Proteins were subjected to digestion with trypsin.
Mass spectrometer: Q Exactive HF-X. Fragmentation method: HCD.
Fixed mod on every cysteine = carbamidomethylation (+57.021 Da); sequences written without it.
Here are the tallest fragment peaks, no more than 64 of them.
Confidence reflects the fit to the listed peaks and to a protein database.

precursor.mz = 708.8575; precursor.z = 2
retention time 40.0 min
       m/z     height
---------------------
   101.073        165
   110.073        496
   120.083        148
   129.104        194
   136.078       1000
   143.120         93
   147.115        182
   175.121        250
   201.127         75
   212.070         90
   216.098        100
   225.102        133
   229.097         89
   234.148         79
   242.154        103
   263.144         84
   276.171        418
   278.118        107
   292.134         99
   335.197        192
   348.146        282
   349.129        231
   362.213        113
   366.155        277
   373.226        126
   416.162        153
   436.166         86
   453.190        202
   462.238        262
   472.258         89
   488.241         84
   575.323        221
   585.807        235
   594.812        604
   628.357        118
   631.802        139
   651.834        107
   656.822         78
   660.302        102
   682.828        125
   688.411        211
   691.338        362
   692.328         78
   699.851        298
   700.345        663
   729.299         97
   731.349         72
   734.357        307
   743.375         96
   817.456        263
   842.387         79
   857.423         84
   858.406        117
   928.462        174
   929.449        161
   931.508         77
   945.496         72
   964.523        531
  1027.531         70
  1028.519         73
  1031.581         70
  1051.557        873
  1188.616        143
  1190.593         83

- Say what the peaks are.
  175.121 [y1 +R], 276.171 [y2 +T], 462.238 [y4 +GE], 575.323 [y5 +I], 688.411 [y6 +I], 817.456 [y7 +E], 964.523 [y8 +F], 1051.557 [y9 +S], 1188.616 [y10 +H], 594.812 [y10++], 651.834 [y11++ +N], 229.097 [b2 +NN], 366.155 [b3 +H], 453.190 [b4 +S], 729.299 [b6 +FE], 842.387 [b7 +I], 585.807 [y10-H2O++], 212.070 [b2-NH3], 348.146 [b3-H2O], 349.129 [b3-NH3], 436.166 [b4-NH3], 699.851 [precursor-H2O++], 700.345 [precursor-NH3++], 225.102 [internal HS], 110.073 [immonium H], 120.083 [immonium F]

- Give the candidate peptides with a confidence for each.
  NNHSFEIIGETR, 99%